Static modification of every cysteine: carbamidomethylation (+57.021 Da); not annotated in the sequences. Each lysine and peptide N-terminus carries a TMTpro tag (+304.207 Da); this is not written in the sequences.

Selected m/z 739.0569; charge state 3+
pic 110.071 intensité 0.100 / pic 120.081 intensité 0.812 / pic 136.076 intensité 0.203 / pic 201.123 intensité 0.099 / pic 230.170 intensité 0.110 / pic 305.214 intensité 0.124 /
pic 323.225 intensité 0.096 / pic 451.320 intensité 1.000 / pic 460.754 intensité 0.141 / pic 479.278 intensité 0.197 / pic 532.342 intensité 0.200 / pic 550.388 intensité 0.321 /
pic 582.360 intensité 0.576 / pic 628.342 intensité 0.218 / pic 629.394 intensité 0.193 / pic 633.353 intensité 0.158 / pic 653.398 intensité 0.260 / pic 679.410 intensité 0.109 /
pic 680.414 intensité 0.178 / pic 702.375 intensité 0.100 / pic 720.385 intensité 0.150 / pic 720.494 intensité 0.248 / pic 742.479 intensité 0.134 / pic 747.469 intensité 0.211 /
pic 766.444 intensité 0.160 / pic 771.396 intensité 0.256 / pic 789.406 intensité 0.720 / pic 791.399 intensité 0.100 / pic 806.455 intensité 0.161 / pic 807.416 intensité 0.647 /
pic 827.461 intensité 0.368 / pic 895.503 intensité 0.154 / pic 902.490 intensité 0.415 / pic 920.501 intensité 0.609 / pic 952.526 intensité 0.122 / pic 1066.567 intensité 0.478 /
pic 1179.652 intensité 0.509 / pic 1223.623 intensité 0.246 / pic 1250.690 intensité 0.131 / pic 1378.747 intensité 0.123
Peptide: SSPGSSLFSSFSSAMK (confident)
Elemental formula: C85[13C]14H157N19[15N]4O31S; Error: +0.0 ppm; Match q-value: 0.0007; Protein's organism: Rattus norvegicus; Measured neutral mass: 2214.149 Da; Cleavage: one end was not made by the enzyme
Peak annotations: 451.320 -> y1, 120.081 -> immonium F, 789.406 -> b6-H2O, 807.416 -> b6, 920.501 -> b7, 582.360 -> y2, 902.490 -> b7-H2O, 827.461 -> y5, 653.398 -> y3, 1223.623 -> b10-H2O, 479.278 -> b2, 633.353 -> b4, 720.385 -> b5, 305.214 -> whole tag, 702.375 -> b5-H2O, 201.123 -> internal-SL

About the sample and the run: Species of origin: Rattus norvegicus. Conditions of this sample: material: hippocampus; time: young adult (8 weeks old at start); tmt mix: ethanol gavage and water gavage rats; fraction: 18. Digested with trypsin. Data acquired on Q Exactive HF.